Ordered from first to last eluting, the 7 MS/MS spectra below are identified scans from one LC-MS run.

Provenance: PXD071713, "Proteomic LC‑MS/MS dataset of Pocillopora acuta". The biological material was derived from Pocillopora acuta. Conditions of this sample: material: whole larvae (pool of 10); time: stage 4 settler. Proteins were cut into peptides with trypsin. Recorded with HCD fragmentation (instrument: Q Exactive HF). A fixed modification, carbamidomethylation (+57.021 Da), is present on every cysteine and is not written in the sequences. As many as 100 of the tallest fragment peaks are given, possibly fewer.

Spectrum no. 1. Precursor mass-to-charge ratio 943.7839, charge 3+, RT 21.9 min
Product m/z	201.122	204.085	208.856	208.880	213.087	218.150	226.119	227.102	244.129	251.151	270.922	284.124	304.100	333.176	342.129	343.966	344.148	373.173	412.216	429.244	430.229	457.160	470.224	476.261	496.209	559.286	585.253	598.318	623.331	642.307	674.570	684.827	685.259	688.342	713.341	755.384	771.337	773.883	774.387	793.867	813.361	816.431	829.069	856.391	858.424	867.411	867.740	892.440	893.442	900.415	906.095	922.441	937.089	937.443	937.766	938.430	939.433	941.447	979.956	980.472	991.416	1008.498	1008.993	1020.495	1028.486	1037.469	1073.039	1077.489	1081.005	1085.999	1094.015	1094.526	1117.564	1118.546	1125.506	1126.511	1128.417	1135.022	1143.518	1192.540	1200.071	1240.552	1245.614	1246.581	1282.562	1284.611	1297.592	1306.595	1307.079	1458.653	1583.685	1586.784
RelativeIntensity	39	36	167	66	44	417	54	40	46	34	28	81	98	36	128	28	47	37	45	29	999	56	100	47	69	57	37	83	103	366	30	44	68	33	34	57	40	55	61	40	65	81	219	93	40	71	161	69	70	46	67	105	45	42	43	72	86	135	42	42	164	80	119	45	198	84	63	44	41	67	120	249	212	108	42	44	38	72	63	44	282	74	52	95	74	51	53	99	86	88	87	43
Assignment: IDDPEDKKPEDWDKPQHIPDPDAK selected as M+1
Conf.: firm, 99%
PTMs: none; Molecular formula: C124H186N32O44; Calculated monoisotopic mass: 2827.3301 Da; Share of listed intensity explained: 64%; Measured neutral mass: 2828.330 Da (M+1 peak); Residues the ladder does not order: I1-D2, P4-D6, P9-D11, W12-D13, P19-D20, A23-K24
Ions assigned: a2 (201.122), int(DP) (213.087), y2 (218.150), int(PQ) (226.119), int(PE) (227.102), int(DK) (244.129), int(HI) (251.151), int(PDA) (284.124), y3 (333.176), int(DPE) (342.129), b3 (344.148), int(EDK) (373.173), y4-H2O (412.216), y4 (430.229), int(PEDK) (470.224), int(PQHI) (476.261), y10(2+) (559.286), int(PEDKK) (598.318), y11(2+) (623.331), y6 (642.307), b6 (685.259), int(PQHIPD) (688.342), y7 (755.384), y13(2+) (773.883), y13(2+) iso1 (774.387), b7 (813.361), y21(3+) (829.069), b14(2+) (856.391), y22(3+) (867.411), y22(3+) iso1 (867.740), y8 (892.440), y8 iso1 (893.442), parent-H2O(3+) (937.443), parent-NH3(3+) (937.766), b8 (941.447), y17(2+) (1008.498), y17(2+) iso1 (1008.993), y9 (1020.495), b17-H2O(2+) (1028.486), b17(2+) (1037.469), b18(2+) (1094.015), y10 (1117.564), b20(2+) (1200.071), b11 (1282.562), b22-NH3(2+) (1297.592), b13 (1583.685)

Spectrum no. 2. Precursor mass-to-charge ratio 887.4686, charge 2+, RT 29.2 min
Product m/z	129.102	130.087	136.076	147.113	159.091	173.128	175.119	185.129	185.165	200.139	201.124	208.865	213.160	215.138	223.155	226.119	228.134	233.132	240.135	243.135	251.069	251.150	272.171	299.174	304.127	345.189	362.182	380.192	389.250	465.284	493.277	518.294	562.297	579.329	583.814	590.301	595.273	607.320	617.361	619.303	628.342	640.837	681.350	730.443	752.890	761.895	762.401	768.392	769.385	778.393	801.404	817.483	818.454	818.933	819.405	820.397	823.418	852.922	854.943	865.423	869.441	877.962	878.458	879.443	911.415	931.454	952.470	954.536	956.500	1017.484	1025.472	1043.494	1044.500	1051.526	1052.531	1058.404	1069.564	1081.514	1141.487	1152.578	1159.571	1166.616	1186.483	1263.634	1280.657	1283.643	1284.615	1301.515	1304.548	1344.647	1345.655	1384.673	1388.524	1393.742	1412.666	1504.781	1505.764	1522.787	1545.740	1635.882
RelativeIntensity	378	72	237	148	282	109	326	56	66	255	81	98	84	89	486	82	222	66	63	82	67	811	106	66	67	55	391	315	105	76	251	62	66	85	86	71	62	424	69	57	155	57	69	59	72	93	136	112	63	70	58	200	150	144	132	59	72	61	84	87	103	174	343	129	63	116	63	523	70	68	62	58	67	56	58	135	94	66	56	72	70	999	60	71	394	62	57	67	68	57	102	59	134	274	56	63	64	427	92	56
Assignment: HLELNPDHSIVETLR selected as M+1
Conf.: firm, 99%
PTMs: none; Molecular formula: C77H125N23O25; Calculated monoisotopic mass: 1771.9217 Da; Share of listed intensity explained: 64%; Measured neutral mass: 1772.923 Da (M+1 peak); Residues the ladder does not order: T13-L14
Ions assigned: int(SI-CO) (173.128), y1 (175.119), int(IV-CO) (185.165), int(LN-CO) (200.139), int(SI) (201.124), int(IV) (213.160), int(TL) (215.138), a2 (223.155), int(LN) (228.134), int(LE) (243.135), b2 (251.150), b3-H2O (362.182), b3 (380.192), y3 (389.250), a4 (465.284), b4 (493.277), y4 (518.294), a5 (579.329), y10(2+) (583.814), b5 (607.320), y5 (617.361), y11(2+) (640.837), y6 (730.443), y13-H2O(2+) (752.890), y13(2+) (761.895), y13(2+) iso1 (762.401), y7 (817.483), b7 (819.405), parent-H2O(2+) (877.962), parent-NH3(2+) (878.458), y8 (954.536), b9-H2O (1025.472), b9 (1043.494), b9 iso1 (1044.500), y9-NH3 (1052.531), y9 (1069.564), y10 (1166.616), y11-NH3 (1263.634), y11 (1280.657), b12 (1384.673), y12 (1393.742), y13-H2O (1504.781), y13-NH3 (1505.764), y13 (1522.787), y14 (1635.882)

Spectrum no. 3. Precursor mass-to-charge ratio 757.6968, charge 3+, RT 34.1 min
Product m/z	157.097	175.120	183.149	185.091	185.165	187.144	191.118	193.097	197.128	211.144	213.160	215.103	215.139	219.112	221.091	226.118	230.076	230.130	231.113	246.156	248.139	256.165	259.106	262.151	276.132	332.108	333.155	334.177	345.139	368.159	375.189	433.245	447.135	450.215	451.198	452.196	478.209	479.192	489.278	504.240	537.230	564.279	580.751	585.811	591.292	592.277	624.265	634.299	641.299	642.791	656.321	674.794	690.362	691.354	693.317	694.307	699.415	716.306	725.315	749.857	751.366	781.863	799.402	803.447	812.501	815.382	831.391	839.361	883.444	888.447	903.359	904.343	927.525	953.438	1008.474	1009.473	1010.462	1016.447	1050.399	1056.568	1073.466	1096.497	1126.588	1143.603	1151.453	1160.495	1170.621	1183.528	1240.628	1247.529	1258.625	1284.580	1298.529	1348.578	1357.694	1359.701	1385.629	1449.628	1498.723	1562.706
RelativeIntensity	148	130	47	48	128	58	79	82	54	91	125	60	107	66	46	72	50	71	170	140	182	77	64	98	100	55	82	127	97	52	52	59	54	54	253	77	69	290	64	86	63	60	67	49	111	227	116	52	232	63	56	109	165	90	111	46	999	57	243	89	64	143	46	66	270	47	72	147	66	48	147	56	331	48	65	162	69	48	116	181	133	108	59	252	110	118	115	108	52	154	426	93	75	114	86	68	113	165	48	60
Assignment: QFGYLVITTSSGIM(ox)DHEEAR selected as M+1
Conf.: firm, 99%
PTMs: oxidation on M14; Molecular formula: C98H152N26O34S; Calculated monoisotopic mass: 2269.0685 Da; Share of listed intensity explained: 44%; From protein: 40S ribosomal protein S15a (pdam_00000557, A0A3M6TYB3); Position in protein: 98-117; Measured neutral mass: 2270.069 Da (M+1 peak); Residues the ladder does not order: Q1-F2, Y4-L5, M14-D15
Ions assigned: y1 (175.120), y2 (246.156), a2 (248.139), b2-NH3 (259.106), b2 (276.132), b3 (333.155), int(GYL) (334.177), int(FGY) (368.159), int(GYLV) (433.245), b4-H2O (478.209), b4-NH3 (479.192), y4 (504.240), y9(2+) (537.230), y10(2+) (580.751), b5-H2O (591.292), b5-NH3 (592.277), y11(2+) (624.265), y5 (641.299), y12-CH4SO(2+) (642.791), y12(2+) (674.794), b6-H2O (690.362), y13-CH4SO(2+) (693.317), y13-H2O(2+) (716.306), y13(2+) (725.315), y14-CH4SO(2+) (749.857), parent-H2O(3+) (751.366), y14(2+) (781.863), b7-H2O (803.447), y15(2+) (831.391), y7-CH4SO (839.361), y7 (903.359), y9-CH4SO (1009.473), y8 (1016.447), y9 (1073.466), y10-CH4SO (1096.497), y10 (1160.495), y11-CH4SO (1183.528), y11 (1247.529), y12-CH4SO (1284.580), y12 (1348.578), y13-CH4SO (1385.629), y13 (1449.628), y14 (1562.706)

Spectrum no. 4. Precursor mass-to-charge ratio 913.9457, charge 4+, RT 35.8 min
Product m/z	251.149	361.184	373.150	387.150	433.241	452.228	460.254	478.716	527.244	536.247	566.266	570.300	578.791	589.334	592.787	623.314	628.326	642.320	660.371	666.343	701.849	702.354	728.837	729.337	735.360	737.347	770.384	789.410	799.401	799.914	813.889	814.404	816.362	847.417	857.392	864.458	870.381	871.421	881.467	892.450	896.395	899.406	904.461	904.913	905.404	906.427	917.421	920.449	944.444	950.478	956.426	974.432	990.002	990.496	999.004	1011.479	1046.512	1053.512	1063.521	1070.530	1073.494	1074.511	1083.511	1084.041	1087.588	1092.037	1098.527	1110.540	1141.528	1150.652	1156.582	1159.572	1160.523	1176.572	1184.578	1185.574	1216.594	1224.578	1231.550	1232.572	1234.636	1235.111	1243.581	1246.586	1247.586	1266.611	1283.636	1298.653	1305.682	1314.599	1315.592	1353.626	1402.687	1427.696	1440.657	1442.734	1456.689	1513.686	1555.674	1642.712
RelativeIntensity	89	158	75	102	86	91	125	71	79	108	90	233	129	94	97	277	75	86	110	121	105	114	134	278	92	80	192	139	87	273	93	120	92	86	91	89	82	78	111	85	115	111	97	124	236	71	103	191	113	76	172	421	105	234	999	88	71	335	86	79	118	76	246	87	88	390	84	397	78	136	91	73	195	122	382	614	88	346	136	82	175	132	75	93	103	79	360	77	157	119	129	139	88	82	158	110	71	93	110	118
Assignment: SGAHVNYSTGPIVWGEPGTNGQHAFYQLIHQGTK selected as M+1
Conf.: firm, 98%
PTMs: none; Molecular formula: C164H239N47O49; Calculated monoisotopic mass: 3650.7655 Da; Share of listed intensity explained: 46%; Measured neutral mass: 3651.754 Da (M+1 peak); Residues the ladder does not order: S1-V5, G18-Q22, Y26-I29, Q31-K34
Ions assigned: int(IH) (251.149), int(WGE) (373.150), y4 (433.241), b5 (452.228), b10-H2O(2+) (478.716), b11-H2O(2+) (527.244), b11(2+) (536.247), b6 (566.266), y5 (570.300), b12(2+) (592.787), b13(2+) (642.320), y18(3+) (666.343), b7 (729.337), b14(2+) (735.360), b8 (816.362), b9-H2O (899.406), b9 (917.421), y17(2+) (950.478), b10-H2O (956.426), b10 (974.432), y18-H2O(2+) (990.002), y18-NH3(2+) (990.496), y18(2+) (999.004), y19(2+) (1063.521), y20-NH3(2+) (1083.511), y9 (1087.588), y20(2+) (1092.037), a12 (1156.582), y21-NH3(2+) (1176.572), b12 (1184.578), b12 iso1 (1185.574), y10 (1234.636), b13-NH3 (1266.611), b13 (1283.636), y11 (1305.682), y12 (1442.734)

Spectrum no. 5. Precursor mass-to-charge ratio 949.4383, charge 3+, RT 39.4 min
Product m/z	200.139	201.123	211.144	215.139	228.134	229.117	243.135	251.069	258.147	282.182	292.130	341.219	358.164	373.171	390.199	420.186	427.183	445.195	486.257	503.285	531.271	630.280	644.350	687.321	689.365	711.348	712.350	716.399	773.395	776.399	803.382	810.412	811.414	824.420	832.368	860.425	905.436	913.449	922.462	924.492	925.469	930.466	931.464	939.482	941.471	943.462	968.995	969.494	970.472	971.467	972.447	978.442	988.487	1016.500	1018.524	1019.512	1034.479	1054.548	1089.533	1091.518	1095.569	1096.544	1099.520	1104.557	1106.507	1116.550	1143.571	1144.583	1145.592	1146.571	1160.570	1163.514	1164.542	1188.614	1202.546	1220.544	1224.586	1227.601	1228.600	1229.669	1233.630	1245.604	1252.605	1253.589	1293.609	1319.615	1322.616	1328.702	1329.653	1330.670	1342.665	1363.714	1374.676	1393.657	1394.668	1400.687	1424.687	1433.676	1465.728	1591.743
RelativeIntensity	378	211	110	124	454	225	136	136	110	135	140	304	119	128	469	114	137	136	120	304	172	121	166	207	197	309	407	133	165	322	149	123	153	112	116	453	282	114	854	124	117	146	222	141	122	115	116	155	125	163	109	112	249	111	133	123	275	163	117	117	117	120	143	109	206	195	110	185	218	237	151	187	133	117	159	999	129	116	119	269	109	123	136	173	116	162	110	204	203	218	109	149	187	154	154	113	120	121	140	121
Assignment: LDESLEYQQFSANVGEEESWINEK selected as M+2
Conf.: firm, 99%
PTMs: none; Molecular formula: C124H182N30O47; Calculated monoisotopic mass: 2843.2774 Da; Share of listed intensity explained: 32%; Measured neutral mass: 2845.293 Da (M+2 peak); Residues the ladder does not order: L1-D2, L5-E6, Y7-Q8, S11-A12, N22-K24
Ions assigned: a2 (201.123), b2 (229.117), y4-H2O(2+) (243.135), y2-H2O (258.147), b3 (358.164), y3-NH3 (373.171), y3 (390.199), int(YQQ) (420.186), b4-H2O (427.183), b4 (445.195), y4-NH3 (486.257), y4 (503.285), b6 (687.321), y5 (689.365), y6 (776.399), b7-H2O (832.368), y7 (905.436), b8 (978.442), y8 (1034.479), b9 (1106.507), y9 (1163.514), y10-H2O (1202.546), y10 (1220.544), b10 (1253.589), y11 (1319.615), b11-H2O (1322.616), y12 (1433.676), y14 (1591.743)

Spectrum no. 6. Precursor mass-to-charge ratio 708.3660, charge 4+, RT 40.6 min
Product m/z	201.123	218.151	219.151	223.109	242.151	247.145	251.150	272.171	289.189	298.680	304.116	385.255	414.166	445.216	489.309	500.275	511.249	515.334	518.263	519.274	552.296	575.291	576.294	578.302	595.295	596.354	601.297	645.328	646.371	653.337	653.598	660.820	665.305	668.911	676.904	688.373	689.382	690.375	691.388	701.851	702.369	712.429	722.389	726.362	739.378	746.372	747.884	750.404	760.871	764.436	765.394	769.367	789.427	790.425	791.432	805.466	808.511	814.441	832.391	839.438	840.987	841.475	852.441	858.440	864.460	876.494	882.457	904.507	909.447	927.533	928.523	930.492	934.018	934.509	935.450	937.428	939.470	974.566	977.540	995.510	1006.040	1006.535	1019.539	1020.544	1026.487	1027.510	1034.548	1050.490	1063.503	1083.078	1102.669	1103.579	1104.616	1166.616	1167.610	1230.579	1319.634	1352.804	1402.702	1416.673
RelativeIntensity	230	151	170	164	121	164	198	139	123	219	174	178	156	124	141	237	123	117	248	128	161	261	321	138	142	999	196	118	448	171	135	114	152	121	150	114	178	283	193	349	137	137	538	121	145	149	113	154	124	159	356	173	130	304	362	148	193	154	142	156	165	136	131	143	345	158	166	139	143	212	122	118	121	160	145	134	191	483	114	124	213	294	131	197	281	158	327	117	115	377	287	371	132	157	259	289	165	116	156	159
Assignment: YGPSLM(ox)PGGSDAAWAHIKPIFQSIAAK selected as M+1
Conf.: firm, 98%
PTMs: oxidation on M6; Molecular formula: C130H197N33O36S; Calculated monoisotopic mass: 2828.4320 Da; Share of listed intensity explained: 27%; From protein: 6-phosphogluconate dehydrogenase, decarboxylating (PMEA_00016670, A0AAU9VSZ5); Position in protein: 155-181; Measured neutral mass: 2829.435 Da (M+1 peak); Residues the ladder does not order: Y1-L5, H16-I17, P19-I20, F21-Q22, S23-I24, A26-K27
Ions assigned: y2-NH3 (201.123), y2 (218.151), y3 (289.189), int(PGGSD) (414.166), int(PSLM(ox)) (445.216), y5 (489.309), b5 (518.263), b6-CH4SO (601.297), b6 (665.305), y12(2+) (676.904), y13(2+) (712.429), y21(3+) (722.389), y7 (764.436), y14(2+) (805.466), y15(2+) (840.987), y16(2+) (876.494), y17(2+) (934.018), y9 (974.566), y18(2+) (977.540), y19(2+) (1006.040), y19(2+) iso1 (1006.535), y20(2+) (1034.548), y21(2+) (1083.078), y10 (1102.669), y12 (1352.804)

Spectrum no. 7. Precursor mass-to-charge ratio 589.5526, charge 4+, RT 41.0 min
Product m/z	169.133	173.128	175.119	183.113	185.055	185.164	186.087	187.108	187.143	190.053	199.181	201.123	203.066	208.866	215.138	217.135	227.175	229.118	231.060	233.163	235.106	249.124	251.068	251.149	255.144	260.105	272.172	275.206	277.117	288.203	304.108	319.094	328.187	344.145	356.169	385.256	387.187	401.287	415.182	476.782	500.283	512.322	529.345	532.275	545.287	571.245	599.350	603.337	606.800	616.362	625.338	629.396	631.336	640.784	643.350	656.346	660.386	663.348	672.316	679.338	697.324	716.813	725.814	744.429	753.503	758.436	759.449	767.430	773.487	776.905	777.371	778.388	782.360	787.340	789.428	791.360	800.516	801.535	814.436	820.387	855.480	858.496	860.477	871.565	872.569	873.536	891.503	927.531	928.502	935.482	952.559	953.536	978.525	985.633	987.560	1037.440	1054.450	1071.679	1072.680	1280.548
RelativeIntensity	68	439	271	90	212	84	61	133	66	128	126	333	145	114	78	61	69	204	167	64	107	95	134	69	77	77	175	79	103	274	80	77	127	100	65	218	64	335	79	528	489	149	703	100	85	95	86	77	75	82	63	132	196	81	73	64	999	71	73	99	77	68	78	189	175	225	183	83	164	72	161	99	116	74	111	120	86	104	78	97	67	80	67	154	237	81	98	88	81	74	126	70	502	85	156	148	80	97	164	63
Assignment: LDDAKEDSYKDSTLIMQLLR selected as M+1
Conf.: firm, 99%
PTMs: none; Molecular formula: C101H168N26O36S; Calculated monoisotopic mass: 2353.1835 Da; Share of listed intensity explained: 30%; Measured neutral mass: 2354.181 Da (M+1 peak); Residues the ladder does not order: L1-D2, K5-E6, S8-Y9, K10-D11, S12-L14
Ions assigned: y1 (175.119), a2 (201.123), b2 (229.118), y2 (288.203), b3 (344.145), a4 (387.187), y3 (401.287), b4 (415.182), y4-NH3 (512.322), y4 (529.345), y18(4+) (532.275), b11(2+) (640.784), y5 (660.386), b6 (672.316), b13-H2O(2+) (725.814), b14-H2O(2+) (782.360), b7 (787.340), b14(2+) (791.360), b9 (1037.440)